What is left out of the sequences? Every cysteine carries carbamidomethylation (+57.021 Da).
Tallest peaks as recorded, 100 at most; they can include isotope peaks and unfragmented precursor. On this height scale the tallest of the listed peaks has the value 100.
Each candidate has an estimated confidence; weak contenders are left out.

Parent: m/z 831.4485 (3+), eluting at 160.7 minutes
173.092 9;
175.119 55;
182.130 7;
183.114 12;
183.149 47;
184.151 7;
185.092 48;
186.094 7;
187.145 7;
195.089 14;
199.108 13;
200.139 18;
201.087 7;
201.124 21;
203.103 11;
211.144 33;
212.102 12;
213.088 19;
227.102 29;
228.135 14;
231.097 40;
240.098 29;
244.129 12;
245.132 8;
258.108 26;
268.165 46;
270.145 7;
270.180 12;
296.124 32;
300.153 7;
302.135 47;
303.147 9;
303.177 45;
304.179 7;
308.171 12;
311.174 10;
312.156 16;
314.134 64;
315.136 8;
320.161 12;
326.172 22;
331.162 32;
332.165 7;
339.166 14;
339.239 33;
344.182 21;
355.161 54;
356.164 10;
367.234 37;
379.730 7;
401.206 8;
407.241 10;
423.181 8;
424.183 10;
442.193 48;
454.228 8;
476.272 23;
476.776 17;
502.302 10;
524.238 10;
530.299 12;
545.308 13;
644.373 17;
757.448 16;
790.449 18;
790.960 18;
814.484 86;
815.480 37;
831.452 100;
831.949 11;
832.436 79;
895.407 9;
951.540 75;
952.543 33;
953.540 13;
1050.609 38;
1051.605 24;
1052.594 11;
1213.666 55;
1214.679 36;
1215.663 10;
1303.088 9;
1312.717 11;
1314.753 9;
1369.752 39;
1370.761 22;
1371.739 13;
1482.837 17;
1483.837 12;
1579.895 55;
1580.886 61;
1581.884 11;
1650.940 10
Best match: SPEQVTEAAPLGVYVHGLVLEGAR (firm, 99%)
Monoisotopic mass: 2491.3071 Da; Precursor error: +6.6 ppm; Intensity explained: 77%; Backbone bonds with an ion: 17 of 23; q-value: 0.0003; Stretches of unproven order: S1-P2, V5-A8, L20-E21, G22-A23
Marked peaks:
| m/z | ion |
|---|---|
| 173.092 | internal-EA-CO |
| 175.119 | y1 |
| 183.114 | internal-VT-H2O |
| 183.149 | internal-PL-CO |
| 184.151 | internal-PL-CO 13C |
| 185.092 | b2 |
| 186.094 | b2 13C |
| 195.089 | internal-HG |
| 199.108 | internal-PE-CO |
| 200.139 | internal-QV-CO |
| 201.087 | internal-EA |
| 201.124 | internal-VT |
| 203.103 | internal-TE-CO |
| 211.144 | internal-PL |
| 213.088 | internal-TE-H2O |
| 227.102 | internal-PE |
| 228.135 | internal-QV |
| 231.097 | internal-TE |
| 240.098 | internal-EQ-H2O |
| 258.108 | internal-EQ |
| 268.165 | internal-PLG |
| 270.180 | internal-LGV |
| 296.124 | b3-H2O |
| 300.153 | internal-LEG |
| 302.135 | internal-TEA |
| 303.177 | y3 |
| 304.179 | y3 13C |
| 308.171 | internal-HGL |
| 314.134 | b3 |
| 315.136 | b3 13C |
| 320.161 | internal-GVY |
| 355.161 | internal-PEQ |
| 356.164 | internal-PEQ 13C |
| 367.234 | internal-PLGV |
| 407.241 | internal-VHGL |
| 424.183 | b4-H2O |
| 442.193 | b4 |
| 454.228 | internal-PEQV |
| 476.272 | y9++ |
| 476.776 | y9++ 13C |
| 524.238 | b5-NH3 |
| 530.299 | internal-PLGVY |
| 545.308 | y5 |
| 644.373 | y6 |
| 757.448 | y7 |
| 790.449 | y15++ |
| 814.484 | y8 |
| 815.480 | y8 13C |
| 895.407 | b9-H2O |
| 951.540 | y9 |
| 952.543 | y9 13C |
| 953.540 | y9 13C2 |
| 1050.609 | y10 |
| 1051.605 | y10 13C |
| 1213.666 | y11 |
| 1214.679 | y11 13C |
| 1312.717 | y12 |
| 1369.752 | y13 |
| 1370.761 | y13 13C |
| 1482.837 | y14 |
| 1483.837 | y14 13C |
| 1579.895 | y15 |
| 1580.886 | y15 13C |
| 1581.884 | y15 13C2 |
| 1650.940 | y16 |

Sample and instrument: Organism(s): Chlamydomonas reinhardtii. Isolated cilia lysed in Tris/SDS buffer with sonication, 60 µg protein digested with trypsin and desalted; nano-LC on a 50 cm C18 column, Q Exactive HF, in-source collision-induced dissociation MS/MS for N-glycopeptide identification. Sample details: strain: M32; genotype: wild type; material: isolated cilia. Proteins were cut into peptides with trypsin. Acquired on Q Exactive HF with HCD.